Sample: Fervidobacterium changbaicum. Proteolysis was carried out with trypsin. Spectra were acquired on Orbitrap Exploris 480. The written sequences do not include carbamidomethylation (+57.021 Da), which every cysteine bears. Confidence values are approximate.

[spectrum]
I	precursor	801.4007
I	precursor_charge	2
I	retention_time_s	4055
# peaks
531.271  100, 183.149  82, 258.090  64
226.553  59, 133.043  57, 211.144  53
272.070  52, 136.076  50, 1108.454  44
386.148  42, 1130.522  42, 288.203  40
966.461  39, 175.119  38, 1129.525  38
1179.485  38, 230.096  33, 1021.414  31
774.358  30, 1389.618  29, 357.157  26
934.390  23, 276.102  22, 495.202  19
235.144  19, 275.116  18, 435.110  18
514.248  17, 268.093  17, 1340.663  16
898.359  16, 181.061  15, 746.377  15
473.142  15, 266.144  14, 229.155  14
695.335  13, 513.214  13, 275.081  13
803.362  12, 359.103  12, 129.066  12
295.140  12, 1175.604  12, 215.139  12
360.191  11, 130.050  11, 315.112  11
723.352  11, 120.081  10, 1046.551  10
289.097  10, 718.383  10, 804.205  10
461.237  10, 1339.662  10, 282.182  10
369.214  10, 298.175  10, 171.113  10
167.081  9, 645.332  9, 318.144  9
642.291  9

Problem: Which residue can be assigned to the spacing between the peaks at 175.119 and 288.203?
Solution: A residue mass of 113.084, that of leucine or isoleucine (L/I), matches the observed gap of 113.084.

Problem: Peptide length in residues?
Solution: A total of 15 residues.

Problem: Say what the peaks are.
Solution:
m/z 136.076: immonium Y
m/z 175.119: y1
m/z 235.144: a2
m/z 288.203: y2
m/z 360.191: b3
m/z 645.332: y7
m/z 746.377: y8
m/z 966.461: y10
m/z 1129.525: y11
m/z 1130.522: y11 iso1
m/z 1339.662: y13
m/z 1340.663: y13 iso1

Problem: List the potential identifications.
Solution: VYPIYGYTGGGADLR
Confidence in the match: firm